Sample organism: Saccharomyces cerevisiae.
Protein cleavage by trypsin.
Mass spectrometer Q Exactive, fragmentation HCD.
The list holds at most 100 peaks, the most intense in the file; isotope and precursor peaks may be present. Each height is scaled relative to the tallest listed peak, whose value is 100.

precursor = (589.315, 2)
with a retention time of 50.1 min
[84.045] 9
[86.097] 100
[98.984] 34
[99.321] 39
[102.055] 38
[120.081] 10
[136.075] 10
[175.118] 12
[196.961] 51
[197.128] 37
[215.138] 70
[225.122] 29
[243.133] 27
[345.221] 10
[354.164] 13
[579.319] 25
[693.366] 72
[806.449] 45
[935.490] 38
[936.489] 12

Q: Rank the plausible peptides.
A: ELEINSFGIR
Match probability: 99%

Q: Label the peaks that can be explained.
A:
  175.118 y1
  345.221 y3
  579.319 y5
  693.366 y6
  806.449 y7
  935.490 y8
  243.133 b2
  225.122 b2-H2O
  354.164 b3-H2O
  102.055 a1
  215.138 a2
  84.045 imm(E-H2O)
  86.097 imm(L/I)
  120.081 imm(F)
  936.489 y8 isotope